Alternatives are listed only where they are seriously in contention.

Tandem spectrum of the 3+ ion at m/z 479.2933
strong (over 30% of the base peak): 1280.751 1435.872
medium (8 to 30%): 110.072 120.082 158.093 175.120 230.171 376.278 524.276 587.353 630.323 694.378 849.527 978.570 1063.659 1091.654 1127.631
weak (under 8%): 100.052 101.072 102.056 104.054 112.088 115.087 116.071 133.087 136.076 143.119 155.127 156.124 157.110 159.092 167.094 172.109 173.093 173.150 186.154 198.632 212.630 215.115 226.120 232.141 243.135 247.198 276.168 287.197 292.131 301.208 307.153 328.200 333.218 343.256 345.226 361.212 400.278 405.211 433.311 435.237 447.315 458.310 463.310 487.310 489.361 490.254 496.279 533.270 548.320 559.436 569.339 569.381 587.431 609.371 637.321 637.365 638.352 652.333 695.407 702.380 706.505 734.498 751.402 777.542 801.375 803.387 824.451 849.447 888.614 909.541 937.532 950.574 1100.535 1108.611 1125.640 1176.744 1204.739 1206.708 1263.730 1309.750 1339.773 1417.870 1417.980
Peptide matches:
1) [TMT6plex]-K[TMT6plex]FDELIGR (99%)
PTMs: a TMT 6/10/11-plex tag on the N-terminus and a TMT 6/10/11-plex tag on K1
Molecular formula: C60[13C]8H112N14[15N]2O17
Calculated mass: 1434.8600 Da
Precursor error: -1.4 ppm
Bonds covered: 7 of 7
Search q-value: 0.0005
Protein: Glutamate synthase [NADPH] large chain (gltB1, Q0K672)
Observed mass: 1434.858 Da
Peak assignments:
102.056: immonium E
112.088: immonium R-NH3
120.082: immonium F
157.110: y_1-H2O
158.093: y_1-NH3
175.120: y_1
215.115: y_2-NH3
230.171: intact tag
232.141: y_2
328.200: y_3-NH3
345.226: y_3
458.310: y_4
559.436: a_1
569.339: y_5-H2O
587.353: y_5
587.431: b_1
702.380: y_6
706.505: a_2
734.498: b_2
849.447: y_7
849.527: b_3
950.574: a_4
978.570: b_4
1063.659: a_5
1091.654: b_5
1176.744: a_6
1204.739: b_6
1435.872: parent

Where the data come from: The sample analysed here came from Cupriavidus necator H16. Sample conditions: strain: H16; material: cells. The digesting enzyme was trypsin. Which instrument? Q Exactive. Multiply charged fragments may be listed at their singly charged m/z, since the data were charge-deconvoluted.